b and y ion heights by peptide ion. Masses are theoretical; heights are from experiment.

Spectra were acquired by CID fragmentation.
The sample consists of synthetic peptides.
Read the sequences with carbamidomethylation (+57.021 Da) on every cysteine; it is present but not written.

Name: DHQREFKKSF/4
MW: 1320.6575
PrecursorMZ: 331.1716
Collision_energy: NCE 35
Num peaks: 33
127.050 1 b2++
166.086 94 y1
170.441 1 y4+++
191.079 4 b3++
191.110 4 y3++
219.464 1 y5+++
222.770 2 b5+++
253.093 282 b2
253.118 282 y2
255.158 65 y4++
262.478 108 y6+++
269.130 145 b4++
271.793 2 b6+++
314.491 42 b7+++
314.512 42 y7+++
328.692 1 y5++
333.651 95 b5++
357.189 999 b8+++
357.198 999 y8+++
381.152 248 b3
381.213 248 y3
402.884 265 y9+++
407.186 93 b6++
471.233 69 b7++
471.264 69 y7++
509.308 244 y4
535.281 56 b8++
535.293 56 y8++
537.253 13 b4
578.797 1 b9++
656.377 1 y5
666.295 5 b5
813.364 1 b6

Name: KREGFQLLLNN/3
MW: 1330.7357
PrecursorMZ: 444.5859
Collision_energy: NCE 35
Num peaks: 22
133.061 44 y1
143.105 1 b2++
236.137 1 b4++
247.104 34 y2
285.203 2 b2
309.672 2 b5++
360.188 12 y3
373.701 15 b6++
414.246 4 b3
430.243 41 b7++
471.267 2 b4
473.272 6 y4
486.785 268 b8++
543.327 522 b9++
586.356 6 y5
600.348 999 b10++
618.336 2 b5
714.414 1 y6
746.394 1 b6
859.478 1 b7
861.483 1 y7
972.562 1 b8

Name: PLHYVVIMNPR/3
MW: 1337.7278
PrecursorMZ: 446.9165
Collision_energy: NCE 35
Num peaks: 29
175.119 24 y1
193.611 3 y3++
211.144 20 b2
256.137 40 b4++
259.131 94 y4++
272.172 133 y2
305.671 397 b5++
315.673 374 y5++
348.203 68 b3
355.205 659 b6++
365.207 218 y6++
386.215 462 y3
411.747 552 b7++
414.742 26 y7++
477.267 118 b8++
496.273 19 y8++
511.266 107 b4
517.255 999 y4
534.289 53 b9++
564.803 41 y9++
610.335 361 b5
621.345 27 y10++
630.339 592 y5
709.403 603 b6
729.408 261 y6
822.487 152 b7
828.476 3 y7
953.528 6 b8
991.539 1 y8

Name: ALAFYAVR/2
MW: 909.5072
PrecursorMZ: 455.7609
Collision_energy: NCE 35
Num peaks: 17
175.119 33 y1
185.128 336 b2
254.648 1 y4++
256.166 185 b3
274.187 64 y2
328.182 6 y5++
345.224 135 y3
363.700 119 y6++
403.234 147 b4
420.242 36 y7++
508.288 391 y4
566.297 79 b5
637.334 54 b6
655.356 402 y5
726.393 999 y6
736.403 45 b7
839.477 3 y7

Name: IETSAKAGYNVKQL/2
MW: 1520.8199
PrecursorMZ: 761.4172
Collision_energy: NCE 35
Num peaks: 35
243.134 117 b2
260.160 74 y2
344.182 28 b3
351.195 1 b7++
388.255 137 y3
411.229 3 y7++
431.214 8 b4
461.237 4 b9++
487.324 40 y4
502.251 61 b5
510.795 12 y9++
518.259 9 b10++
546.314 9 y10++
567.793 23 b11++
589.830 27 y11++
601.367 64 y5
630.346 195 b6
631.841 113 b12++
640.354 496 y12++
695.870 999 b13++
701.383 151 b7
704.875 143 y13++
764.430 4 y6
821.452 147 y7
892.489 224 y8
921.468 94 b9
1020.584 225 y9
1035.510 107 b10
1091.621 52 y10
1134.579 434 b11
1178.653 45 y11
1262.674 623 b12
1279.700 76 y12
1390.733 1 b13
1408.743 2 y13

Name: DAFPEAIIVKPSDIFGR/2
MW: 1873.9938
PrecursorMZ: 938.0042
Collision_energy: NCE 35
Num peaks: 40
334.140 13 b3
379.209 14 y3
431.193 7 b4
460.253 2 y8++
492.293 256 y4
509.788 12 y9++
560.235 24 b5
566.330 8 y10++
591.332 4 b11++
607.320 13 y5
622.872 19 y11++
631.272 125 b6
658.390 95 y12++
692.361 13 b13++
694.352 27 y6
722.912 38 y13++
744.356 173 b7
748.903 10 b14++
771.438 999 y14++
791.405 973 y7
822.438 6 b15++
844.972 120 y15++
850.948 7 b16++
857.440 158 b8
880.491 333 y16++
919.500 667 y8
956.509 93 b9
1018.568 579 y9
1084.604 5 b10
1131.652 697 y10
1181.656 9 b11
1244.736 222 y11
1268.688 12 b12
1315.773 80 y12
1383.715 150 b13
1444.816 35 y13
1496.800 8 b14
1541.869 140 y14
1643.868 3 b15
1700.889 4 b16

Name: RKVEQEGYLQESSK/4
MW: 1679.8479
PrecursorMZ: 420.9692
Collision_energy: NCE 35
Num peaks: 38
143.105 2 b2++
147.113 16 y1
161.092 1 y3++
171.776 1 b4+++
234.145 13 y2
257.161 6 b4++
257.477 6 b6+++
276.484 9 b7+++
285.203 4 b2
289.643 58 y5++
321.177 103 y3
321.190 103 b5++
330.838 18 b8+++
346.185 55 y6++
368.533 136 b9+++
384.272 14 b3
411.219 368 b10+++
450.219 310 y4
454.233 84 b11+++
456.227 5 y8++
483.244 23 b12+++
495.754 999 b8++
508.923 24 y13+++
512.255 12 b13+++
513.314 21 b4
520.748 7 y9++
552.296 534 b9++
578.278 207 y5
616.325 77 b10++
641.373 8 b5
691.362 14 y6
698.833 3 y12++
724.362 1 b12++
767.878 2 b13++
770.416 2 b6
827.437 2 b7
854.425 1 y7
990.500 1 b8